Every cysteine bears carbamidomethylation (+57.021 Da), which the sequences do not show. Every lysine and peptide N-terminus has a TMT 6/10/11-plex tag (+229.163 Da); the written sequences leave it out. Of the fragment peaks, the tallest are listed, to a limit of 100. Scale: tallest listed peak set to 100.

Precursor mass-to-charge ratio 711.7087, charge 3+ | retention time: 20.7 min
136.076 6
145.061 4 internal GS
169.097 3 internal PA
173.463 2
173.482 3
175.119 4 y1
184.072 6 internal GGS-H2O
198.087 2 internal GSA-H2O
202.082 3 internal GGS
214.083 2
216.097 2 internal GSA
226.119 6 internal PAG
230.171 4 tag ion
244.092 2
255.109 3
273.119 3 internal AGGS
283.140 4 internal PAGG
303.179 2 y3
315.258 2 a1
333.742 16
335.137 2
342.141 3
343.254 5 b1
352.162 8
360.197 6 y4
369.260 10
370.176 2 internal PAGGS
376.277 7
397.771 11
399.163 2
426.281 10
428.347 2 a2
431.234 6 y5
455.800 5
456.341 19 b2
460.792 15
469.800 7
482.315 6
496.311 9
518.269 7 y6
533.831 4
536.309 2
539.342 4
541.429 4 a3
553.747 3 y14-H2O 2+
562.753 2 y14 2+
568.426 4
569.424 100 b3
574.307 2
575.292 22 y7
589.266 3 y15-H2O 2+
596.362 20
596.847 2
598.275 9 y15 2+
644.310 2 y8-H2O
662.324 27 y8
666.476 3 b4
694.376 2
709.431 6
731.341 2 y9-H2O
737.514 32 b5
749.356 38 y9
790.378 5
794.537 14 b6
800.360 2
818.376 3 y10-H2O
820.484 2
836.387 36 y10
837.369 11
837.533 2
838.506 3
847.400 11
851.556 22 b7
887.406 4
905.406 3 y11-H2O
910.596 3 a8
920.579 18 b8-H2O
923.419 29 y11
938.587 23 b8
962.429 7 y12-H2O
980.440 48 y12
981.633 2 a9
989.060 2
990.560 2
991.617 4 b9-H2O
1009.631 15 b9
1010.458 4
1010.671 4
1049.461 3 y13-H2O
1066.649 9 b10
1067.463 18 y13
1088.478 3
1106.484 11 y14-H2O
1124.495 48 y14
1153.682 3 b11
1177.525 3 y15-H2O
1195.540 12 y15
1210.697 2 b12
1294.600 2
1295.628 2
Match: LLLPAGGSAGSGSSSSGSAGGAR
Confidence in the match: secure
Modified residues: only the fixed ones | Formula: C84[13C]4H150N27[15N]O33 | Calculated monoisotopic mass: 2132.1025 Da | Cleavages seen: 21 of 22 | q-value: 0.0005 | Organism: Chlamydomonas reinhardtii | Observed mass: 2132.104 Da | Order not shown by the fragments: G21-A22

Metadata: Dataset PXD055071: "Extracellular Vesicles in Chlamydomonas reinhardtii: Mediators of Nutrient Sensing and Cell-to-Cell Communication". Sample from Chlamydomonas reinhardtii. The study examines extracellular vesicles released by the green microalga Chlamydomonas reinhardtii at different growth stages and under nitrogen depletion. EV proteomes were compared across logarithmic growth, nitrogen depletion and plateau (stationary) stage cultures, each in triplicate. Experimental condition: material: extracellular vesicles from culture medium. The peptides come from proteins digested with trypsin. Acquisition details: instrument Orbitrap Fusion, fragmentation HCD.